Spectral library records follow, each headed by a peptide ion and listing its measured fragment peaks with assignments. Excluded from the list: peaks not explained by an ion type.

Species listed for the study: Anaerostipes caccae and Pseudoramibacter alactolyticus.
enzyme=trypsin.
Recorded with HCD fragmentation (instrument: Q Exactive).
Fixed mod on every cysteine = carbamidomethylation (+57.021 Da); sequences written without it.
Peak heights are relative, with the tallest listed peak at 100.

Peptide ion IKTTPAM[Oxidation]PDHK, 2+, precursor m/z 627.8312
110.0717|14 (H immonium)
129.1025|100 (y1-H2O)
130.0868|5 (y1-NH3)
147.1122|5 (y1)
242.1860|8 (b2)
284.1726|10 (y2)
343.2338|7 (b3)
428.2499|5 (internal KTTP)
496.2503|7 (y4)
562.2776|7 (y10-H2O^2+)
571.2846|6 (y10^2+)
618.8312|4 (parent-H2O^2+)
747.3785|8 (y7-CH4SO)
793.3627|4 (y7-H2O)
811.3726|19 (y7)
912.4197|7 (y8)
949.4659|9 (y9-CH4SO)
1013.4745|18 (y9)
Posterior probability: 0.99

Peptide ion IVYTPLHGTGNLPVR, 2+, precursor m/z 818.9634
136.0753|19 (Y immonium)
175.1191|10 (y1)
185.1649|28 (a2)
213.1603|29 (b2)
237.1239|7 (internal YT-CO)
265.1177|8 (internal YT)
371.2399|10 (y3)
376.2226|13 (b3)
475.7622|26 (y9^2+)
477.2755|8 (b4)
580.8293|37 (y11^2+)
581.3391|10 (y5-NH3)
631.3578|19 (y12^2+)
703.8724|9 (y13-H2O^2+)
813.4566|53 (y8)
950.5225|36 (y9)
1160.6528|100 (y11)
1261.6980|19 (y12)
1424.7727|23 (y13)
Posterior probability: 0.99

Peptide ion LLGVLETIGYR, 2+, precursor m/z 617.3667
86.0969|100 (L/I immonium)
102.0554|4 (E immonium)
136.0760|11 (Y immonium)
175.1193|7 (y1)
199.1806|34 (a2)
227.1750|22 (b2)
270.1807|10 (internal LGV)
284.1972|19 (b3)
355.2690|9 (a4)
383.2642|6 (b4)
395.2036|6 (y3)
609.3291|8 (y5)
738.3790|23 (y6)
851.4629|40 (y7)
1007.5511|53 (y9)
1120.6218|5 (y10)
Posterior probability: 0.99

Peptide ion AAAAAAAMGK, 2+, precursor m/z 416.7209
84.0813|54 (K-NH3 immonium)
115.0867|100 (a2)
129.1021|44 (y1-H2O)
143.0814|93 (b2)
147.1129|11 (y1)
204.1331|13 (y2)
214.1177|50 (b3)
285.1541|16 (b4)
335.1745|11 (y3)
406.2079|13 (y4)
477.2449|17 (y5)
548.2830|25 (y6)
619.3133|27 (y7)
690.3570|21 (y8)
Posterior probability: 0.99